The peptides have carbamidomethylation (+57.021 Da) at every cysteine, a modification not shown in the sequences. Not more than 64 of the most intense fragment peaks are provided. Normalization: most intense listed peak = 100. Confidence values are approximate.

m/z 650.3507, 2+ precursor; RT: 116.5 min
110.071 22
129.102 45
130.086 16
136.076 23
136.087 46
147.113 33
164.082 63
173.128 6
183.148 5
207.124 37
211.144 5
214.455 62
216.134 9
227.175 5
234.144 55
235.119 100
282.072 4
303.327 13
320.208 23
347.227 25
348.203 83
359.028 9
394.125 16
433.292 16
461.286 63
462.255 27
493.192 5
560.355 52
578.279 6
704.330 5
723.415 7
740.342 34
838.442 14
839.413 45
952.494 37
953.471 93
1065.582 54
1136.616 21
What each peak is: [(147.11, "y1"), (234.14, "y2"), (347.23, "y3"), (462.26, "y4"), (740.34, "y6"), (839.41, "y7"), (952.49, "y8"), (1065.58, "y9"), (1136.62, "y10"), (164.08, "b1"), (235.12, "b2"), (348.20, "b3"), (461.29, "b4"), (560.36, "b5"), (723.42, "b6"), (838.44, "b7"), (953.47, "b8"), (129.10, "y1-18"), (130.09, "y1-17"), (216.13, "y2-18"), (136.09, "a1"), (207.12, "a2"), (320.21, "a3"), (433.29, "a4"), (227.18, "int. LI"), (394.13, "int. YDD"), (493.19, "int. VYDD"), (110.07, "Imm-H"), (136.08, "Imm-Y")]
Potential peptides:
1) [+26.0157]-HALIVYDDLSK, 90%
PTMs: an acetaldehyde adduct on the N-terminus
Calculated mass: 1298.6871 Da
Precursor error: -0.2 ppm
Matched intensity: 90%
Bonds covered: 10 of 10
Precursor neutral mass: 1298.687 Da
Stretches of unproven order: none

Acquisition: The sample is from Nautilia sp. PV-1. Sample details: strain: PV-1; material: cells; genome: NZ_CP026530. The proteins were cleaved with trypsin. Mass spectrometer: Q Exactive HF.